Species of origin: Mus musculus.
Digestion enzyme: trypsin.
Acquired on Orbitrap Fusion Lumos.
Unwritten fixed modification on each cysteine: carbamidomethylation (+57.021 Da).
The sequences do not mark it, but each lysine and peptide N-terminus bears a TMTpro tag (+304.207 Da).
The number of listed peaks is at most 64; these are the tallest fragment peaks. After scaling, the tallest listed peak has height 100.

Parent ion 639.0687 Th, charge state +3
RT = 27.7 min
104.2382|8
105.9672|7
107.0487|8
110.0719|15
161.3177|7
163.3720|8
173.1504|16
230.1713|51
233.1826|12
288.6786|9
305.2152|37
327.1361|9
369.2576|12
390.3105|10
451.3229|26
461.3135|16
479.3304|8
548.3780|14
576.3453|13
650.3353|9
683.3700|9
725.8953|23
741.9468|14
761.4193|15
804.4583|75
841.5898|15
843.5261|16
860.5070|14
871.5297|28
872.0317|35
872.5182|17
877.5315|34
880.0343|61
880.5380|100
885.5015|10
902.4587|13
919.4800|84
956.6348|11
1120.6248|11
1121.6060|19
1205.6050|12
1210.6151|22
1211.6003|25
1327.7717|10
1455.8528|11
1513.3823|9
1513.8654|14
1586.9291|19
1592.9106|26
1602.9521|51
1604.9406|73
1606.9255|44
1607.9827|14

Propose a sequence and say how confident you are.
RDLDDLKK
Chance of being right: 98%

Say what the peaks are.
y1 (451.32), b1 (461.31), b2 (576.35), b2^2 (288.68), b4 (804.46), b5 (919.48), b5-NH3 (902.46), whole tag (305.22)

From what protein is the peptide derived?
Sodium/potassium-transporting ATPase subunit alpha-3 (Atp1a3, Q6PIC6), residues 20 to 27.

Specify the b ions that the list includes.
b1, b2, b4 and b5.

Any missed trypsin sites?
Total missed: 2 (after R1 and K7).

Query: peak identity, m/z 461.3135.
The annotation at m/z 461.3135 is b1, which stands for the first residue (R), charge 1+.